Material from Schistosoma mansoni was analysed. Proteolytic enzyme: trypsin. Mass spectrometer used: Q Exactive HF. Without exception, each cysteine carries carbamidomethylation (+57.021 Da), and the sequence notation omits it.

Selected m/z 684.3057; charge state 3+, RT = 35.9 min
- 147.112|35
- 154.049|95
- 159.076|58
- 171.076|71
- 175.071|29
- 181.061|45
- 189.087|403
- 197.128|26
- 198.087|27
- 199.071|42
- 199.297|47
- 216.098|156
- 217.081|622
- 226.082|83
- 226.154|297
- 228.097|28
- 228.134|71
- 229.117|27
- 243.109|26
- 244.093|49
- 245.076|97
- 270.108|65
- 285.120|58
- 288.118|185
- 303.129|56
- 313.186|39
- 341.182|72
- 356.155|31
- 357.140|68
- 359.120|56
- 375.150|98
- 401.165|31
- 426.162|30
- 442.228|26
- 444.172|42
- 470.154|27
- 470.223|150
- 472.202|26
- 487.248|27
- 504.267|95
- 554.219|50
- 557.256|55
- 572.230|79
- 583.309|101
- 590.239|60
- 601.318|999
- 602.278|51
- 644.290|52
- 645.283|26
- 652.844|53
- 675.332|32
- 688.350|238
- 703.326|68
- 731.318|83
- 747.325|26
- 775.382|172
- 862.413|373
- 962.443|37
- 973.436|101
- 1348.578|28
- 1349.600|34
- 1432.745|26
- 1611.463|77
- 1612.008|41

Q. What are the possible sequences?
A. SEASSQIDENQSSSPKN[+0.9840]EL
Probability: 95%

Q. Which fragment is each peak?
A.
159.076,internal AS
175.071,internal SS
189.087,a2
198.087,internal SQ-H2O
199.071,b2-H2O
216.098,internal SQ
217.081,b2
226.082,internal EN-H2O
226.154,internal PK
229.117,internal ID
243.109,internal NQ
244.093,internal EN
245.076,internal DE
270.108,b3-H2O
285.120,internal SSQ-H2O
288.118,b3
303.129,internal SSQ
313.186,internal SPK
341.182,internal PKN[+0.9840]
357.140,b4-H2O
359.120,internal DEN
375.150,b4
444.172,b5-H2O
470.223,internal PKN[+0.9840]E
472.202,internal IDEN
504.267,y4
572.230,b6-H2O
583.309,y5-H2O
590.239,b6
601.318,y5
675.332,a7
688.350,y6
703.326,b7
775.382,y7
862.413,y8
973.436,y9-NH3
1348.578,y12

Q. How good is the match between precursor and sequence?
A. The deviation from the calculated m/z of 684.3064 is -1.1 ppm.

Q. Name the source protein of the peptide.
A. Endoplasmin (Q9NHY5), residues 778 to 796.

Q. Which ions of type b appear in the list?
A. b2, b3, b4, b6 and b7.